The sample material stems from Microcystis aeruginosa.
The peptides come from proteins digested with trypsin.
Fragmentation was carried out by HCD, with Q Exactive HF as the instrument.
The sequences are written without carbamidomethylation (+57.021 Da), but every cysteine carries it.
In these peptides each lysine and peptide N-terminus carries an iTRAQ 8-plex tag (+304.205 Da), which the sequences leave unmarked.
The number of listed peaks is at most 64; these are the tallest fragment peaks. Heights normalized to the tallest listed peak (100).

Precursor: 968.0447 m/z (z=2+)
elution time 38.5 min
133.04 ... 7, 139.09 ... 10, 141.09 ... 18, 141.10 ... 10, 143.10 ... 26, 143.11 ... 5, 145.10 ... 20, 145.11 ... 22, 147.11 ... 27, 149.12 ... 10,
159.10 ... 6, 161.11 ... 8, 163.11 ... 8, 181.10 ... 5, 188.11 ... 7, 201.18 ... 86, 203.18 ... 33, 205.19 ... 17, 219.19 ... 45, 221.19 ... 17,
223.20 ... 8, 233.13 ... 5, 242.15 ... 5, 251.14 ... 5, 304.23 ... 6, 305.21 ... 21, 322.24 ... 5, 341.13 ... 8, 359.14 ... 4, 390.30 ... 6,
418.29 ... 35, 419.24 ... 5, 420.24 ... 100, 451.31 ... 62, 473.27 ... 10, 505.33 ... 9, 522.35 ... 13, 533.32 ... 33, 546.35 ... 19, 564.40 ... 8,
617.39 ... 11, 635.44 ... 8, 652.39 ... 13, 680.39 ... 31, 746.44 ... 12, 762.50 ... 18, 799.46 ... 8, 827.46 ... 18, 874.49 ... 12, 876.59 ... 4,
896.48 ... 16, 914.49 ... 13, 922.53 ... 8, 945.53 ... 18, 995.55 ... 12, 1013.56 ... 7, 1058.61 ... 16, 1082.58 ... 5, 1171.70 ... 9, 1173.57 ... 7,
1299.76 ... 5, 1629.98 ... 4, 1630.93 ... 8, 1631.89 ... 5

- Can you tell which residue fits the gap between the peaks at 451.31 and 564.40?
  Subtraction gives 113.09, which matches the residue mass of leucine or isoleucine (L/I) (113.08).

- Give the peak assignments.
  {"y1 +K": 451.31, "y2 +L": 564.40, "y4 +PT": 762.50, "y5 +C": 922.53, "b1 +D": 420.24, "b2 +L": 533.32, "b3 +F": 680.39, "b4 +F": 827.46, "b5 +S": 914.49, "b6 +V": 1013.56, "b7 +C": 1173.57, "b5-H2O": 896.48, "b6-H2O": 995.55, "a2": 505.33, "a3": 652.39, "a4": 799.46, "CPT-H2O internal": 341.13, "CPT internal": 359.14, "imm C(cam)": 133.04, "cleaved tag": 305.21}

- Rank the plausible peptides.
  DLFFSVCPTLK
Probability correct: 0.99

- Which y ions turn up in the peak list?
  y1, y2, y4 and y5.

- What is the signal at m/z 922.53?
  The peak at m/z 922.53 is the ion y5, which here means the last 5 residues (CPTLK), charge 1+.

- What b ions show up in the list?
  b1, b2, b3, b4, b5, b6 and b7.

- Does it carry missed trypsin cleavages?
  No.